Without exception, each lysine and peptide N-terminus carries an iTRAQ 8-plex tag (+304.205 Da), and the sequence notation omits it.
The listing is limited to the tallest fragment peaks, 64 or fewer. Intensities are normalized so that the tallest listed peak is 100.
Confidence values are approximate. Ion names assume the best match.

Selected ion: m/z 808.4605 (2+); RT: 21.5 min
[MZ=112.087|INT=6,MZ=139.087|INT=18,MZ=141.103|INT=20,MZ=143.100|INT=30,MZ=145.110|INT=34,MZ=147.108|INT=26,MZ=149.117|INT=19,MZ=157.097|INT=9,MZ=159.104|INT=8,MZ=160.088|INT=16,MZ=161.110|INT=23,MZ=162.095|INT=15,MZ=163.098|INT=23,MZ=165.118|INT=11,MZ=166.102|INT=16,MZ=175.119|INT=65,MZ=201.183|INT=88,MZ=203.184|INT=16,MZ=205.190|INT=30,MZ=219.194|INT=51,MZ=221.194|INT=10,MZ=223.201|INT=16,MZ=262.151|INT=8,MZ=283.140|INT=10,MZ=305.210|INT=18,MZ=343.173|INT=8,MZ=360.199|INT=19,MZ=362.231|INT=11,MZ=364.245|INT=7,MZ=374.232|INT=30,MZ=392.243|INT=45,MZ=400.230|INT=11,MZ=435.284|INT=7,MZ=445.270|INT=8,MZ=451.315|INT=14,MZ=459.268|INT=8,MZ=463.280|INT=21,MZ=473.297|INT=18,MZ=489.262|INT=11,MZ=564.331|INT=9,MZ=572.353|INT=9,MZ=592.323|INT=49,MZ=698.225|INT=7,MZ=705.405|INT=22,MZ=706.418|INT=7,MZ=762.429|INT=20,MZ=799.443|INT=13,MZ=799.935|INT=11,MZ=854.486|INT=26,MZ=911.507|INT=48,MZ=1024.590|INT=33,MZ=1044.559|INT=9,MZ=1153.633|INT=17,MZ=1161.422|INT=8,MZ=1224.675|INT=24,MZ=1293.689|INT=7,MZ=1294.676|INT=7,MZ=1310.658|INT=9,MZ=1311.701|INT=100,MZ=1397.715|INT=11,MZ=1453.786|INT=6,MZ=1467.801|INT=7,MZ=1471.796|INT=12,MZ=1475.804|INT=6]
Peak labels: 175.119 is y1 +R; 360.199 is y3 +GQ; 459.268 is y4 +V; 572.353 is y5 +L; 854.486 is y8 +PGQ; 911.507 is y9 +G; 1024.590 is y10 +L; 1153.633 is y11 +E; 1224.675 is y12 +A; 392.243 is b1 +S; 463.280 is b2 +A; 592.323 is b3 +E; 705.405 is b4 +L; 762.429 is b5 +G; 1044.559 is b8 +PGQ; 343.173 is y3-NH3; 445.270 is b2-H2O; 364.245 is a1; 435.284 is a2; 564.331 is a3; 799.443 is parent-H2O++; 799.935 is parent-NH3++; 283.140 is int(PGQ); 112.087 is imm R-NH3; 305.210 is cleaved tag
Rank 1: SAELGPGQLVGQR 99%
Mods: only the fixed ones | Formula: C62[13C]7H118N21[15N]O22 | Error: +4.2 ppm | Explained intensity: 40% | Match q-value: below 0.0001 | Organism: Acanthochromis polyacanthus | Observed mass: 1614.906 Da | Order taken from the database: P6-Q8, G11-Q12

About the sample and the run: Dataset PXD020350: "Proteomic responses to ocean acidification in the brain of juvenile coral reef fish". Organism of origin: Acanthochromis polyacanthus. Sample conditions: material: whole brain; time: juvenile, 5 weeks old; extract: protein, tryptic peptides, SCX fractionated; mixed channels: control and elevated CO2 (short-term, long-term, inter-generational) for sensitive and tolerant parental phenotypes. The peptides come from proteins digested with trypsin. The data come from Q Exactive HF.